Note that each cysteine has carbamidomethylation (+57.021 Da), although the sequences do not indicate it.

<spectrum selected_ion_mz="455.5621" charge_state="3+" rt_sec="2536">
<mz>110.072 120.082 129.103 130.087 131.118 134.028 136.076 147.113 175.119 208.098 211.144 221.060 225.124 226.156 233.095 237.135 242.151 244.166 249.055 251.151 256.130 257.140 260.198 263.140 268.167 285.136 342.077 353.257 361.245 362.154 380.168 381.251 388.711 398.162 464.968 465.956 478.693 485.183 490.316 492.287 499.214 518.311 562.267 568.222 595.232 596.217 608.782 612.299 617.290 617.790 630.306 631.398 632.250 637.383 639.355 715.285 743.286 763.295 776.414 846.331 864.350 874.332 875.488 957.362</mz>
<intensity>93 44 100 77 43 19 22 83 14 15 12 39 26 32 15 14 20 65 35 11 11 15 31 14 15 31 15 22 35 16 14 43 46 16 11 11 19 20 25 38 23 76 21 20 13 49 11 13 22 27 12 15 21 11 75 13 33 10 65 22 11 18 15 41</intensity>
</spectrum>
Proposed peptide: IQSCVHFMTLK isolated at M+1, probability 0.60; IQ[+0.9840]SCVHFMTLK, probability 0.30
The extra dalton could be deamidation or an isotope peak.
Protein's organism: Homo sapiens
Peak annotations for the leading candidate:
mz,ion
110.072,imm. H
120.082,imm. F
129.103,y1-H2O
130.087,y1-NH3
147.113,y1
225.124,b2-NH3
242.151,b2
260.198,y2
361.245,y3
388.711,y6++
492.287,y4
617.290,y10-NH3++
617.790,y10-NH3++ 13C
639.355,y5
776.414,y6
875.488,y7

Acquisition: This one is from Homo sapiens. The digesting enzyme was trypsin. Acquired with HCD fragmentation.